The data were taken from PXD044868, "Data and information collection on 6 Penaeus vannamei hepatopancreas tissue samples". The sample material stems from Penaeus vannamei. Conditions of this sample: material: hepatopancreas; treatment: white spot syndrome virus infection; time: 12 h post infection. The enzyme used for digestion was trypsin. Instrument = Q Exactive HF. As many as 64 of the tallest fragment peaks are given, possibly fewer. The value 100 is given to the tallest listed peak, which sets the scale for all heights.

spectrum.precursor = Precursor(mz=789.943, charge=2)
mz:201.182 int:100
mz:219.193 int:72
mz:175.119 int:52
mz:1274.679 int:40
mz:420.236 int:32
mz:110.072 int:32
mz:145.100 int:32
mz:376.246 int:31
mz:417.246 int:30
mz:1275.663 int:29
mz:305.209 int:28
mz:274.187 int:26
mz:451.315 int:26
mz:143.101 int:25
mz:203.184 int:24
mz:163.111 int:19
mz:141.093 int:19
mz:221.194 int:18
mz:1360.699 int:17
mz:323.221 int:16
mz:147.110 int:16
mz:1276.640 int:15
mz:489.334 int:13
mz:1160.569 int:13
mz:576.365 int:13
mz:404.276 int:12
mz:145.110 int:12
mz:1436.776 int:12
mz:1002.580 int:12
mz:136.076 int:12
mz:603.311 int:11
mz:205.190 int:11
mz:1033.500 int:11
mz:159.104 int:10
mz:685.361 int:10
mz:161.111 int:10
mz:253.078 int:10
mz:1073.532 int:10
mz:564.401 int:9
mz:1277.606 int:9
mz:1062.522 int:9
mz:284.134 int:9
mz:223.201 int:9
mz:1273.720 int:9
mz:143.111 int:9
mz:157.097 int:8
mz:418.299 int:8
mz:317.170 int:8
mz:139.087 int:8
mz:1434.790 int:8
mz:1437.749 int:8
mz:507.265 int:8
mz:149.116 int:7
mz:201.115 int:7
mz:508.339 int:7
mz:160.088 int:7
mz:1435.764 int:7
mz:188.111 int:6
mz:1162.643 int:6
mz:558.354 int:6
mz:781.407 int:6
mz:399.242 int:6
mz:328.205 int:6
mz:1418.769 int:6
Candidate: K[+304.2054]LAMVEADLER
Conf.: doubtful, 30%
Next best: [+304.2054]-KLAMVEADLER, doubtful, 25%
The doubt is over which residue is modified.
Precursor neutral mass: 1577.871 Da
Marked peaks, assuming the first: 175.119 -> y1+, 417.246 -> y3+, 603.311 -> y5+, 1033.500 -> y9+, 1162.643 -> b8+